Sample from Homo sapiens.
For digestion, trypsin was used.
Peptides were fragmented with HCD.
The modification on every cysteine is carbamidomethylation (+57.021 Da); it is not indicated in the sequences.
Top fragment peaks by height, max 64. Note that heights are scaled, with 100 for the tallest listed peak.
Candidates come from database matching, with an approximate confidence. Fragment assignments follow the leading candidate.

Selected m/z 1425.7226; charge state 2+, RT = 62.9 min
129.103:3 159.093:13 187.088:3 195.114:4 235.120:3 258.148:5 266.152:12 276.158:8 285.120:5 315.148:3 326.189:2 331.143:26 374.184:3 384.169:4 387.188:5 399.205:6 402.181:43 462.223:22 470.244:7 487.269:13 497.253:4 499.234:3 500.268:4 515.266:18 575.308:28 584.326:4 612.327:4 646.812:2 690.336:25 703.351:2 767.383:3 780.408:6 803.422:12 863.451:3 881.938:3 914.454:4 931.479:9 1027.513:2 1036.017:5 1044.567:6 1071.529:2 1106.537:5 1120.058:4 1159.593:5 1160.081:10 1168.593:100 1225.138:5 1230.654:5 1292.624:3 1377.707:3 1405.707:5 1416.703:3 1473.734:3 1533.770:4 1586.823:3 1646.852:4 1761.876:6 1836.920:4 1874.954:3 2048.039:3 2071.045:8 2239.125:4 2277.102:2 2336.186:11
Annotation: y1-H2O at 129.10; imm. W at 159.09; int. PP at 195.11; int. PH at 235.12; y2-H2O at 258.15; int. PPA at 266.15; y2 at 276.16; int. GWA at 315.15; b3 at 331.14; a4 at 374.18; b4-H2O at 384.17; y3-H2O at 387.19; b4 at 402.18; y4 at 462.22; a5 at 487.27; b5-H2O at 497.25; int. PPAPH at 500.27; b5 at 515.27; y5 at 575.31; y6 at 690.34; b8 at 780.41; y7 at 803.42; y8-NH3 at 914.45; y8 at 931.48; y17-NH3++ at 1027.51; y17++ at 1036.02; y9 at 1044.57; y18++ at 1071.53; y19++ at 1120.06; y20-H2O++ at 1159.59; y20-NH3++ at 1160.08; y20++ at 1168.59; y21++ at 1225.14; y10 at 1230.65; b13 at 1377.71; precursor-H2O++ at 1416.70; y12 at 1473.73; y13 at 1586.82; y15 at 1836.92; y17 at 2071.05; y19 at 2239.13; y20 at 2336.19
Likeliest peptide: SGWALPPAPHSYINEWLQIDLGEEK
Conf.: 99%
Lower-ranked matches: none
Calculated monoisotopic mass: 2849.4024 Da
Bond coverage: 17 of 24
Protein: Neuropilin-1 (NRP1, O14786)
Location: 469-493
Protein's organism: Homo sapiens
Residues whose order the peaks leave open: S1-W3, P9-H10, S11-Y12, N14-E15, G22-E23, E24-K25